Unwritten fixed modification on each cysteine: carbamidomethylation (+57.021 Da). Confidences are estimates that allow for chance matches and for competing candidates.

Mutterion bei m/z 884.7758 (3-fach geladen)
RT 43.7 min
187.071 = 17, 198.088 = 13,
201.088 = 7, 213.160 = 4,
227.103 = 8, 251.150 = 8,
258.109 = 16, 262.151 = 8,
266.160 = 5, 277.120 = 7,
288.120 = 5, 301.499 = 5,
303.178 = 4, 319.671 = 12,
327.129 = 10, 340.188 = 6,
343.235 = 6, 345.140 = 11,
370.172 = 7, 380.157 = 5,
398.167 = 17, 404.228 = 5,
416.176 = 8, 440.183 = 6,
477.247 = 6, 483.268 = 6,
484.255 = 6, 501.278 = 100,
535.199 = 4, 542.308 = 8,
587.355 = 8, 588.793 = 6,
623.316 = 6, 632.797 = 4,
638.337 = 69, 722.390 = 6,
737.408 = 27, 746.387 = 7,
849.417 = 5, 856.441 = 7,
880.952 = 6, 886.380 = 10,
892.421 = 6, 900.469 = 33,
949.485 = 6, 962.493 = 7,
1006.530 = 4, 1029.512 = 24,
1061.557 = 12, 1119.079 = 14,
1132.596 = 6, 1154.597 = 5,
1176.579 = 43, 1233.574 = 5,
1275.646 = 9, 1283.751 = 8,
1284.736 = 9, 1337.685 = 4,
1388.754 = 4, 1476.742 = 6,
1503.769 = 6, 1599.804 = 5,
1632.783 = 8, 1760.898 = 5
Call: GTGEAPELHKEDLVFEYVHPTQR
Certainty: 0.99
Modified residues: none
Elemental formula: C118H178N32O38
Matched intensity: 81%
Backbone bonds with an ion: 16 of 22
Measured neutral mass: 2651.306 Da
Peak labels:
187.071 = 17 (GE internal), 198.088 = 13 (b3-18),
201.088 = 7 (EA internal), 213.160 = 4 (LV internal),
227.103 = 8 (PE internal), 251.150 = 8 (LH internal),
258.109 = 16 (GEA internal), 262.151 = 8 (?),
266.160 = 5 (HK internal), 277.120 = 7 (FE internal),
288.120 = 5 (TGE internal), 301.499 = 5 (?),
303.178 = 4 (y2), 319.671 = 12 (y5(2+)),
327.129 = 10 (b4-18), 340.188 = 6 (PEL internal),
343.235 = 6 (?), 345.140 = 11 (b4),
370.172 = 7 (?), 380.157 = 5 (?),
398.167 = 17 (b5-18), 404.228 = 5 (y3),
416.176 = 8 (b5), 440.183 = 6 (FEY internal),
477.247 = 6 (PELH internal), 483.268 = 6 (y4-18),
484.255 = 6 (y4-17), 501.278 = 100 (y4),
535.199 = 4 (?), 542.308 = 8 (?),
587.355 = 8 (?), 588.793 = 6 (y9(2+)),
623.316 = 6 (?), 632.797 = 4 (b12(2+)),
638.337 = 69 (y5), 722.390 = 6 (?),
737.408 = 27 (y6), 746.387 = 7 (?),
849.417 = 5 (?), 856.441 = 7 (?),
880.952 = 6 (y14(2+)), 886.380 = 10 (?),
892.421 = 6 (b9), 900.469 = 33 (y7),
949.485 = 6 (y15(2+)), 962.493 = 7 (?),
1006.530 = 4 (?), 1029.512 = 24 (y8),
1061.557 = 12 (y17-18(2+)), 1119.079 = 14 (y18(2+)),
1132.596 = 6 (?), 1154.597 = 5 (y19(2+)),
1176.579 = 43 (y9), 1233.574 = 5 (?),
1275.646 = 9 (y10), 1283.751 = 8 (?),
1284.736 = 9 (?), 1337.685 = 4 (?),
1388.754 = 4 (y11), 1476.742 = 6 (b14),
1503.769 = 6 (y12), 1599.804 = 5 (?),
1632.783 = 8 (y13), 1760.898 = 5 (y14)

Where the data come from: Sample organism: Streptomyces peucetius subsp. caesius. Cleavage enzyme: trypsin. The measurements used Q Exactive HF as the mass spectrometer and HCD for fragmentation.